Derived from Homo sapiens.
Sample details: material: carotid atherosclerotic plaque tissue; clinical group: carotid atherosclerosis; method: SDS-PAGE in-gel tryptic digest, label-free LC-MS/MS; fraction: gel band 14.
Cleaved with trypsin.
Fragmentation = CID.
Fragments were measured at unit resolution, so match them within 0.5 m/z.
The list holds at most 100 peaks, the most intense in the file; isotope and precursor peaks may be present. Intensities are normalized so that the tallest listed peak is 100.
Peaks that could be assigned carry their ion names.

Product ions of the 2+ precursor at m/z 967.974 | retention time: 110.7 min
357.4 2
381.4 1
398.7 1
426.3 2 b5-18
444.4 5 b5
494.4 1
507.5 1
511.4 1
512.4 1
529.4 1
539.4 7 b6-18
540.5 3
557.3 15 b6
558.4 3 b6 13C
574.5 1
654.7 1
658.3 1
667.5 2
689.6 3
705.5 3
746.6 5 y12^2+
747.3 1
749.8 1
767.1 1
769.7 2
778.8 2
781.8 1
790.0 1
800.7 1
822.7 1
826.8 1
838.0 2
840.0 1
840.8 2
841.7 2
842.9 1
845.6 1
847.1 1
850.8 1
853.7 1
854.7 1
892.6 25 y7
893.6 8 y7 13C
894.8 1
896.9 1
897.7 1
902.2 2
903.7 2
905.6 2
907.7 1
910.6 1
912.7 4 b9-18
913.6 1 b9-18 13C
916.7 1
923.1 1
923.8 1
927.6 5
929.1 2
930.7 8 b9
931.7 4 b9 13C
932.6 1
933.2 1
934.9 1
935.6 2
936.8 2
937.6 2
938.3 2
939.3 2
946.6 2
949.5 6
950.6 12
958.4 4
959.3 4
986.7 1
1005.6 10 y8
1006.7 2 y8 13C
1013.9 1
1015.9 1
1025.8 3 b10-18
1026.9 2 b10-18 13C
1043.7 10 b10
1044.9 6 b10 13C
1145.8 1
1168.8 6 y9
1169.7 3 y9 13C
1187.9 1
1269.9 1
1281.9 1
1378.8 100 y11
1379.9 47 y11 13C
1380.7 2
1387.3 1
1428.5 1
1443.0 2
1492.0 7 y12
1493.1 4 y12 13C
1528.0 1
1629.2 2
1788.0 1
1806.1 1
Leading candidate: AGDTVIPLYIPQC(+71.04)GEC(+57.02)K [highly likely, 85%]
Chemical formula: C84H135N21O27S2
Matched intensity: 68%
Cleavages seen: 5 of 16
Observed mass: 1933.933 Da